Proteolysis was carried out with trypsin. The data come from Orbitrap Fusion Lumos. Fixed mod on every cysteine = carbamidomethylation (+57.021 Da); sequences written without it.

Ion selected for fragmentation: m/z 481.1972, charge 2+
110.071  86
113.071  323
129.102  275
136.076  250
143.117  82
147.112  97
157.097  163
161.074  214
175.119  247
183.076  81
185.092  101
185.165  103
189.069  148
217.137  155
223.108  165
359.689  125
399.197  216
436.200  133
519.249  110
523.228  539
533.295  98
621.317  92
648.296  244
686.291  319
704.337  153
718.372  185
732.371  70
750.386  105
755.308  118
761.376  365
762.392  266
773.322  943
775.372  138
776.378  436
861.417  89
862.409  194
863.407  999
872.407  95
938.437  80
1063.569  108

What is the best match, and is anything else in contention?
GMSYSTCR 0.99

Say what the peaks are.
y6	773.32
y4	523.23
y5	686.29
Imm-Y	136.08
y1	175.12
a2	161.07
b2	189.07
y3	436.20
y6-18	755.31

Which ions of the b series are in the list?
b2.

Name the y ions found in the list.
y1, y3, y4, y5 and y6.

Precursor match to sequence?
The theoretical m/z is 481.1969, which gives an error of +0.5 ppm.